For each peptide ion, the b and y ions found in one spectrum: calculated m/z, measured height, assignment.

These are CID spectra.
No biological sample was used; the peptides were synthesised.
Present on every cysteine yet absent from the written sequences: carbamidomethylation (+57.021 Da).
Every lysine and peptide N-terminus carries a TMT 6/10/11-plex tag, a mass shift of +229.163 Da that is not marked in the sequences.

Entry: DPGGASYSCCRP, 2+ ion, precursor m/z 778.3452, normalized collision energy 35
Mz 345.20 Int 57.0 "b1"
Mz 432.20 Int 1.0 "y3"
Mz 442.25 Int 1.0 "b2"
Mz 499.27 Int 2.0 "b3"
Mz 556.29 Int 4.0 "b4"
Mz 592.23 Int 2.0 "y4"
Mz 606.25 Int 4.0 "y11²⁺"
Mz 627.33 Int 7.0 "b5"
Mz 679.27 Int 5.0 "y5"
Mz 714.36 Int 7.0 "b6"
Mz 720.81 Int 41.0 "b11²⁺"
Mz 842.33 Int 5.0 "y6"
Mz 877.43 Int 6.0 "b7"
Mz 929.36 Int 7.0 "y7"
Mz 964.46 Int 4.0 "b8"
Mz 1000.40 Int 4.0 "y8"
Mz 1057.42 Int 4.0 "y9"
Mz 1114.44 Int 8.0 "y10"
Mz 1124.49 Int 3.0 "b9"
Mz 1211.49 Int 100.0 "y11"
Mz 1284.52 Int 2.0 "b10"

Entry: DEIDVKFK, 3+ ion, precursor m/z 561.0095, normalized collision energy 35
Mz 345.20 Int 4.0 "b1"
Mz 376.28 Int 7.0 "y1"
Mz 440.80 Int 3.0 "y3²⁺"
Mz 474.24 Int 6.0 "b2"
Mz 490.34 Int 100.0 "y4²⁺"
Mz 523.34 Int 5.0 "y2"
Mz 547.85 Int 4.0 "y5²⁺"
Mz 579.84 Int 4.0 "b6²⁺"
Mz 587.32 Int 2.0 "b3"
Mz 604.39 Int 7.0 "y6²⁺"
Mz 653.38 Int 3.0 "b7²⁺"
Mz 668.92 Int 8.0 "y7²⁺"
Mz 702.35 Int 37.0 "b4"
Mz 801.42 Int 1.0 "b5"

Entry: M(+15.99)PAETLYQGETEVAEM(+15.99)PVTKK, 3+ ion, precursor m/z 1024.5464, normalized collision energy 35
Mz 376.28 Int 42.8 "y1"
Mz 377.21 Int 42.8 "b1"
Mz 474.26 Int 14.3 "b2"
Mz 515.85 Int 28.6 "y5²⁺"
Mz 589.37 Int 28.6 "y6²⁺"
Mz 653.89 Int 14.3 "y7²⁺"
Mz 674.34 Int 14.3 "b4"
Mz 689.41 Int 28.6 "y8²⁺"
Mz 733.53 Int 14.3 "y2"
Mz 803.47 Int 14.3 "y10²⁺"
Mz 834.58 Int 28.6 "y3"
Mz 888.47 Int 42.8 "b6"
Mz 918.51 Int 57.1 "y12²⁺"
Mz 1030.70 Int 57.1 "y5"
Mz 1051.53 Int 14.3 "b7"
Mz 1092.58 Int 28.6 "y15²⁺"
Mz 1149.13 Int 14.3 "y16²⁺"
Mz 1177.74 Int 28.6 "y6"
Mz 1179.59 Int 28.6 "b8"
Mz 1199.65 Int 14.3 "y17²⁺"
Mz 1236.61 Int 14.3 "b9"
Mz 1299.69 Int 42.8 "y19²⁺"
Mz 1348.68 Int 100.0 "b20²⁺"
Mz 1377.82 Int 28.6 "y8"
Mz 1894.89 Int 14.3 "b15"